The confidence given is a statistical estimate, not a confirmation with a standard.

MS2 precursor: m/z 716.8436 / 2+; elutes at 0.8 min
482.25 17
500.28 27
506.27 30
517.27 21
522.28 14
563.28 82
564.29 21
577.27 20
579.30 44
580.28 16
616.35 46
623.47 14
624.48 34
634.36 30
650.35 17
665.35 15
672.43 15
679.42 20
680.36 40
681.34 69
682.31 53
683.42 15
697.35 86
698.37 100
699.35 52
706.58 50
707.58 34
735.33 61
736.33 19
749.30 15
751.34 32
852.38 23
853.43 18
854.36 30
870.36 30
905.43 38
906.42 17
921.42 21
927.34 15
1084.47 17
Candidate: unknown

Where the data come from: Digestion enzyme: trypsin. Source instrument: LTQ Orbitrap Velos. Low-resolution MS/MS; allow 0.5 m/z on fragment masses.